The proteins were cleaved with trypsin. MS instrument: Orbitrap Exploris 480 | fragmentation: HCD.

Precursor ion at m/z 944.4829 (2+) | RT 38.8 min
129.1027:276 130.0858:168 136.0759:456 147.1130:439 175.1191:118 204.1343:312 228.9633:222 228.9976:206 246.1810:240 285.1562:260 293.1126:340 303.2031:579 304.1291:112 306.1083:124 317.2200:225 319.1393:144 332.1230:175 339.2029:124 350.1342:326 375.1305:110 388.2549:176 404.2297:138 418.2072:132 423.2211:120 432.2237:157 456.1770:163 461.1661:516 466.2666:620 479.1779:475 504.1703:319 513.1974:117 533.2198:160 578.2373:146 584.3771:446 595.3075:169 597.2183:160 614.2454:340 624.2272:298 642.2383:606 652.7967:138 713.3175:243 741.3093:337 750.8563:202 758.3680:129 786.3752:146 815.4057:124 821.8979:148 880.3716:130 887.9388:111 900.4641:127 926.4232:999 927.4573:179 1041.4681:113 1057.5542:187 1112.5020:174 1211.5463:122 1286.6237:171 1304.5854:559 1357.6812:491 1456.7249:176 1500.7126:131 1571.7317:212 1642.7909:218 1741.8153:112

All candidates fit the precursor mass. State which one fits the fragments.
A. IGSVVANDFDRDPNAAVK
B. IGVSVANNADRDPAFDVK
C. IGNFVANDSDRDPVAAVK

IGNFVANDSDRDPVAAVK, listed as C.

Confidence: secure, 99%
Identified fragments: 129.1027 = y1-18, 130.0858 = y1-17, 147.1130 = y1, 246.1810 = y2, 285.1562 = b3, 317.2200 = y3, 319.1393 = int GNF, 339.2029 = int PVAA, 388.2549 = y4, 404.2297 = a4, 418.2072 = int GNFV, 432.2237 = b4, 584.3771 = y6, 652.7967 = b12(2+), 750.8563 = b14(2+), 786.3752 = b15(2+), 821.8979 = b16(2+), 887.9388 = y17(2+), 1057.5542 = y10, 1286.6237 = y12, 1304.5854 = b12, 1357.6812 = y13, 1456.7249 = y14, 1500.7126 = b14, 1571.7317 = b15, 1642.7909 = b16